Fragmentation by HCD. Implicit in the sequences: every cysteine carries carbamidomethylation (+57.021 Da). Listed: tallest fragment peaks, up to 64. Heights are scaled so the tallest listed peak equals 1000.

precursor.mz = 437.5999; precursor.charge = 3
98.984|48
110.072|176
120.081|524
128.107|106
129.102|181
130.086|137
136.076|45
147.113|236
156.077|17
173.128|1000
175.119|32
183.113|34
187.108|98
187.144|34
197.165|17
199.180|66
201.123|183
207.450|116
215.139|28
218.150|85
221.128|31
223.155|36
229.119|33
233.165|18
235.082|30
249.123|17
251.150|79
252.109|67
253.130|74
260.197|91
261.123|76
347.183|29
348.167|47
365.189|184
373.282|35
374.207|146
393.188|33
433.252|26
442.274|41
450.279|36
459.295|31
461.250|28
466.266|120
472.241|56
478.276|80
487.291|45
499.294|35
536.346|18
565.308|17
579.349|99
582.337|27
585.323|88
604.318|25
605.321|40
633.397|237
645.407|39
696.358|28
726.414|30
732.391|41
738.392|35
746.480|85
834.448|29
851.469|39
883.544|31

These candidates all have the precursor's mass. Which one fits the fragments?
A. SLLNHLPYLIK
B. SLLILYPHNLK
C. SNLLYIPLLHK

A
Matched b and y ions per candidate: 12 for A, 4 for B and 3 for C.

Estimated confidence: 0.99
Peak identities: imm(H) 110.072, y1-H2O+ 129.102, y1-NH3+ 130.086, imm(Y) 136.076, y1+ 147.113, a2+ 173.128, b2-H2O+ 183.113, y3++ 187.144, b2+ 201.123, internal-HL-CO 223.155, internal-HL 251.150, internal-NH 252.109, y2+ 260.197, internal-PY 261.123, y3+ 373.282, internal-LPY 374.207, y7++ 442.274, b8-NH3++ 461.250, internal-LLNH 478.276, internal-LPYL 487.291, y8++ 499.294, y4+ 536.346, b5+ 565.308, y5+ 633.397, y6+ 746.480, y7+ 883.544